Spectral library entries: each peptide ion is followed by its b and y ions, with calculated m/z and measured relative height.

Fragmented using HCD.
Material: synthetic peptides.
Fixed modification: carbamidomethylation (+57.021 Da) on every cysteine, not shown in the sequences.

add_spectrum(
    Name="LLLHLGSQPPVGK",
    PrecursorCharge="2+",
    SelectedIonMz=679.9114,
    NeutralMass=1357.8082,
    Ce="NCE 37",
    mz=[147.113,204.134,227.175,303.203,340.259,400.255,431.761,477.318,480.287,497.308,510.285,566.827,590.402,647.424,734.456,769.420,862.515,882.504,1019.563],
    intensity=[100,300,240,60,20,200,20,210,20,999,220,20,120,30,50,320,240,220,140],
    ion=["y1","y2","b2","y3","b3","y4","b8²⁺","b4","b9²⁺","y5","y10²⁺","y11²⁺","b5","b6","b7","y8","b8","y9","y10"]
)

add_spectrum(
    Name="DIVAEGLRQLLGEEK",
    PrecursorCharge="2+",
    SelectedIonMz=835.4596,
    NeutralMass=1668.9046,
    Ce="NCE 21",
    mz=[147.113,229.118,276.155,328.187,462.219,528.266,548.311,571.830,575.304,604.854,671.870,698.372,721.404,762.407,777.946,854.473,1095.616,1142.653,1208.700,1265.721,1394.764,1523.806],
    intensity=[588,94,893,165,740,165,118,400,235,153,176,129,329,153,999,212,247,505,540,165,787,294],
    ion=["y1","b2","y2","b3","y4","b5","b10²⁺","y10²⁺","y5","b11²⁺","y12²⁺","b7","y13²⁺","b14²⁺","y14²⁺","b8","b10","y10","b11","b12","b13","b14"]
)

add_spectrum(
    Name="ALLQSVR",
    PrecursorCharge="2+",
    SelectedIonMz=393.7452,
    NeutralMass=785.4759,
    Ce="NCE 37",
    mz=[175.119,185.128,274.187,361.219,489.278,602.362,715.446],
    intensity=[460,340,80,480,809,999,50],
    ion=["y1","b2","y2","y3","y4","y5","y6"]
)

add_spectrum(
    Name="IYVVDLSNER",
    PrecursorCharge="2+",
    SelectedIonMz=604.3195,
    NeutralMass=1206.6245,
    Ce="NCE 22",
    mz=[175.119,277.155,304.162,376.223,418.204,466.246,475.292,505.237,547.777,590.318,618.321,703.403,733.348,832.416,931.484,1094.548],
    intensity=[20,999,20,440,50,110,90,160,60,50,110,20,320,400,470,50],
    ion=["y1","b2","y2","b3","y3","y8²⁺","b4","y4","y9²⁺","b5","y5","b6","y6","y7","y8","y9"]
)

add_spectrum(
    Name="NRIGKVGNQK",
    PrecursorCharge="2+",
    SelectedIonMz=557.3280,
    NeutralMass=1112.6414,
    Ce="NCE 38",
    mz=[147.113,271.151,275.171,384.235,389.214,441.257,446.236,484.275,569.352,668.420,725.442,839.485,967.543],
    intensity=[999,310,220,160,110,210,160,140,320,170,190,440,110],
    ion=["y1","b2","y2","b3","y3","b4","y4","b9²⁺","b5","b6","b7","b8","b9"]
)

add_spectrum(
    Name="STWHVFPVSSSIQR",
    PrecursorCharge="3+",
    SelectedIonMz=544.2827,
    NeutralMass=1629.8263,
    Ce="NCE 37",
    mz=[175.119,189.087,303.178,306.150,379.685,416.262,428.211,437.243,503.294,512.225,590.326,611.294,677.358,758.362,776.426,873.479,954.483,1020.547],
    intensity=[150,30,90,10,30,90,50,10,210,210,260,330,999,420,100,60,20,10],
    ion=["y1","b2","y2","b5²⁺","b6²⁺","y3","b7²⁺","y8²⁺","y4","b4","y5","b5","y6","b6","y7","y8","b8","y9"]
)

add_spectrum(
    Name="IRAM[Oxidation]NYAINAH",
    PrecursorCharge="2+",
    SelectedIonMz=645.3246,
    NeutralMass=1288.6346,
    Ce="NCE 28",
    mz=[156.077,227.114,341.157,383.189,418.708,454.241,475.250,525.278,532.271,567.790,765.371,802.384,836.408,949.492,1063.535,1134.572],
    intensity=[999,270,200,20,90,60,50,30,60,100,30,20,110,170,170,460],
    ion=["y1","y2","y3","b6²⁺","b7²⁺","y4","b8²⁺","y5","b9²⁺","b10²⁺","b6","y7","b7","b8","b9","b10"]
)

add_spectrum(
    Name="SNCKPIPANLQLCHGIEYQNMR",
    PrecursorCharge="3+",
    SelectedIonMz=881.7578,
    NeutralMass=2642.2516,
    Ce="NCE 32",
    mz=[175.119,202.082,362.113,420.202,490.208,491.742,548.261,574.269,587.261,654.285,700.345,710.827,711.324,774.856,797.397,817.401,831.398,840.367,868.435,888.419,923.938,953.451,972.464,982.477,1010.472,1029.006,1077.533,1095.562,1141.580,1147.531,1223.620,1307.562,1420.646,1496.735,1548.705,1943.922],
    intensity=[100,150,190,30,20,30,70,60,30,30,90,30,100,30,20,20,50,120,20,100,50,90,999,30,330,70,569,40,100,180,20,210,130,20,90,40],
    ion=["y1","b2","b3","y3","b4","b9²⁺","y4","y9²⁺","b5","y10²⁺","b6","y11²⁺","y5","y12²⁺","b7","b14²⁺","y13²⁺","y6","b8","y14²⁺","y15²⁺","y7","y16²⁺","b9","y8","y17²⁺","y18²⁺","b10","y19²⁺","y9","b11","y10","y11","b13","y12","y16"]
)

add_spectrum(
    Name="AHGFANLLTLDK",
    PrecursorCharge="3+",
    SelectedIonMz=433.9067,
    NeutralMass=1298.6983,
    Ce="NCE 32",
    mz=[147.113,209.103,238.639,242.619,262.140,266.125,299.640,356.182,375.224,413.193,476.271,484.230,589.356,598.273,702.440,711.357],
    intensity=[270,320,20,10,849,150,20,10,310,210,999,270,400,839,60,340],
    ion=["y1","b2","y4²⁺","b5²⁺","y2","b3","b6²⁺","b7²⁺","y3","b4","y4","b5","y5","b6","y6","b7"]
)

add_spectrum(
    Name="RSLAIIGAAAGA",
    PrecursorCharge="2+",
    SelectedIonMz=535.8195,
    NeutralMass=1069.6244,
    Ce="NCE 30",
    mz=[147.076,218.114,289.151,356.229,357.224,360.188,391.748,417.209,427.266,428.262,462.785,491.296,530.293,541.346,654.430,711.451,782.488,853.525,924.562,981.584],
    intensity=[619,380,120,200,20,10,999,50,599,30,80,50,50,190,290,270,839,969,400,40],
    ion=["y2","y3","y4","b7²⁺","b3","y5","b8²⁺","y6","b9²⁺","b4","b10²⁺","b11²⁺","y7","b5","b6","b7","b8","b9","b10","b11"]
)

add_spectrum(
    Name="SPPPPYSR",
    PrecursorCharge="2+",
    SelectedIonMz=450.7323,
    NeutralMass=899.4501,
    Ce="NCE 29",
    mz=[175.119,185.092,261.637,282.145,310.164,358.690,407.216,522.267,619.320,716.373],
    intensity=[10,280,30,60,240,250,120,130,350,999],
    ion=["y1","b2","y4²⁺","b3","y5²⁺","y6²⁺","y7²⁺","y4","y5","y6"]
)

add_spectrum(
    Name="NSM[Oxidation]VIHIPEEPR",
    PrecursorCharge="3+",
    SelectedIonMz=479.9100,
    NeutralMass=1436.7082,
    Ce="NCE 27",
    mz=[175.119,202.082,272.172,314.158,349.118,349.668,370.701,401.214,439.230,448.186,495.772,530.257,545.306,561.270,618.824,627.310,662.340,698.329,740.394,811.413,877.453,990.537],
    intensity=[10,60,270,410,30,70,40,50,120,20,100,60,130,20,190,999,170,120,100,20,80,20],
    ion=["y1","b2","y2","y5²⁺","b3","b6²⁺","y6²⁺","y3","y7²⁺","b4","y8²⁺","y4","y9²⁺","b5","y10²⁺","y5","y11²⁺","b6","y6","b7","y7","y8"]
)

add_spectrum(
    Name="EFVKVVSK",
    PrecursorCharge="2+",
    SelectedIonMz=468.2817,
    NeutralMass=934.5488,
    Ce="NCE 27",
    mz=[147.113,234.145,277.118,280.692,330.226,333.213,376.187,403.760,432.282,504.282,560.377,603.350,659.445,702.419,789.451,806.513],
    intensity=[699,999,759,110,370,589,120,809,709,50,889,120,909,120,120,50],
    ion=["y1","y2","b2","y5²⁺","y6²⁺","y3","b3","y7²⁺","y4","b4","y5","b5","y6","b6","b7","y7"]
)

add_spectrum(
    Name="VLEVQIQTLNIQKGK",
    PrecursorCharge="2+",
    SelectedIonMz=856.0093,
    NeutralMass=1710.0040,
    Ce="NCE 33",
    mz=[147.113,204.134,213.160,332.229,342.202,441.271,460.288,569.329,571.848,573.372,635.878,682.413,685.412,687.415,749.933,800.499,806.475,810.472,901.547,911.520,1024.604,1029.605,1142.689,1251.731,1270.748,1369.816,1498.859],
    intensity=[40,230,839,260,999,240,250,200,50,170,80,110,170,290,140,190,70,30,410,30,20,509,579,30,370,140,100],
    ion=["y1","y2","b2","y3","b3","b4","y4","b5","y10²⁺","y5","y11²⁺","b6","y12²⁺","y6","y13²⁺","y7","y14²⁺","b7","y8","b8","b9","y9","y10","b11","y11","y12","y13"]
)